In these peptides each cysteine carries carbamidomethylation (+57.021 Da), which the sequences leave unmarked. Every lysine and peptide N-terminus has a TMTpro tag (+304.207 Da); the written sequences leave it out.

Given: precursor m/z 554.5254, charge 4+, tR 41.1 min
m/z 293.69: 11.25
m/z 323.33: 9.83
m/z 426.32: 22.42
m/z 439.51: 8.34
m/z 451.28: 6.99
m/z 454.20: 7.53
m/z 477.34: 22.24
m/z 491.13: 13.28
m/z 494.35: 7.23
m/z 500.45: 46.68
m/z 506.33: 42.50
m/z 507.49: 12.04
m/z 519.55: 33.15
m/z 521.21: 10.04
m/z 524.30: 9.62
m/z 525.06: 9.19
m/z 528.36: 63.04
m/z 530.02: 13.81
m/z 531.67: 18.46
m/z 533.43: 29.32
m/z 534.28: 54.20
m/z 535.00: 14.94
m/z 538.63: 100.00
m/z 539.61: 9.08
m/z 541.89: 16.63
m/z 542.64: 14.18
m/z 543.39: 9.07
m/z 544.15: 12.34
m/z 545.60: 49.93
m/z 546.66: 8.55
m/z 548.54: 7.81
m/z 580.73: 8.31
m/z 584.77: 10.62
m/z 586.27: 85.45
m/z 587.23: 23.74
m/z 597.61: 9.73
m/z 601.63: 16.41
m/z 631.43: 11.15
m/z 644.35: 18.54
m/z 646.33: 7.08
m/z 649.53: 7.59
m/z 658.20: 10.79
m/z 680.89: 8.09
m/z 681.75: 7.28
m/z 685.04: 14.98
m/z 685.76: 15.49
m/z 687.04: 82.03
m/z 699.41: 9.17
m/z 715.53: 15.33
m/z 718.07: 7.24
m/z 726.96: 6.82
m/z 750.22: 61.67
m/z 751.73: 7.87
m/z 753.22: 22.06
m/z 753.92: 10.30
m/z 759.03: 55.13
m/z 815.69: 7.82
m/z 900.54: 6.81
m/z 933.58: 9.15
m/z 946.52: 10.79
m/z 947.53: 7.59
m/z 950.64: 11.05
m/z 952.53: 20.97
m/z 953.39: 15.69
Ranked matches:
#1 M[Oxidation]HESLHLFNSICNHR	confident
Modifications: oxidation on M1
Chemical formula: C88[13C]7H148N28[15N]2O27S2
Calculated mass: 2214.0747 Da
Precursor mass error: -1.0 ppm
Intensity explained: 30%
Cleavages seen: 8 of 14
From protein: Guanine nucleotide-binding protein G(t) subunit alpha-1 (Gnat1, P20612)
Organism: Mus musculus
Observed mass: 2214.072 Da
Residues whose order the peaks leave open: M1-H6, H14-R15
What each peak is:
m/z 293.69: 11.25 [y4++]
m/z 323.33: 9.83 [none]
m/z 426.32: 22.42 [y3]
m/z 439.51: 8.34 [none]
m/z 451.28: 6.99 [none]
m/z 454.20: 7.53 [none]
m/z 477.34: 22.24 [none]
m/z 491.13: 13.28 [none]
m/z 494.35: 7.23 [none]
m/z 500.45: 46.68 [none]
m/z 506.33: 42.50 [b10+++]
m/z 507.49: 12.04 [none]
m/z 519.55: 33.15 [none]
m/z 521.21: 10.04 [none]
m/z 524.30: 9.62 [y8++]
m/z 525.06: 9.19 [none]
m/z 528.36: 63.04 [b6++]
m/z 530.02: 13.81 [none]
m/z 531.67: 18.46 [none]
m/z 533.43: 29.32 [none]
m/z 534.28: 54.20 [none]
m/z 535.00: 14.94 [none]
m/z 538.63: 100.00 [none]
m/z 539.61: 9.08 [none]
m/z 541.89: 16.63 [none]
m/z 542.64: 14.18 [none]
m/z 543.39: 9.07 [none]
m/z 544.15: 12.34 [none]
m/z 545.60: 49.93 [none]
m/z 546.66: 8.55 [none]
m/z 548.54: 7.81 [none]
m/z 580.73: 8.31 [y9++]
m/z 584.77: 10.62 [b7++]
m/z 586.27: 85.45 [y4]
m/z 587.23: 23.74 [y4 13C]
m/z 597.61: 9.73 [none]
m/z 601.63: 16.41 [none]
m/z 631.43: 11.15 [none]
m/z 644.35: 18.54 [none]
m/z 646.33: 7.08 [none]
m/z 649.53: 7.59 [none]
m/z 658.20: 10.79 [b8++]
m/z 680.89: 8.09 [none]
m/z 681.75: 7.28 [none]
m/z 685.04: 14.98 [none]
m/z 685.76: 15.49 [none]
m/z 687.04: 82.03 [none]
m/z 699.41: 9.17 [y5]
m/z 715.53: 15.33 [b9++]
m/z 718.07: 7.24 [none]
m/z 726.96: 6.82 [none]
m/z 750.22: 61.67 [none]
m/z 751.73: 7.87 [none]
m/z 753.22: 22.06 [none]
m/z 753.92: 10.30 [none]
m/z 759.03: 55.13 [b10++]
m/z 815.69: 7.82 [b11++]
m/z 900.54: 6.81 [none]
m/z 933.58: 9.15 [none]
m/z 946.52: 10.79 [none]
m/z 947.53: 7.59 [none]
m/z 950.64: 11.05 [none]
m/z 952.53: 20.97 [b13++]
m/z 953.39: 15.69 [none]

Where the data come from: Species: Mus musculus. Sample details: material: retina; mixed conditions: nine mouse strains at 4, 12 and 18 months, both sexes, plus pooled carrier channel. Digest: trypsin. Instrument = Orbitrap Eclipse; fragmentation = CID. Fragment masses are of low resolution, good to about 0.5 m/z.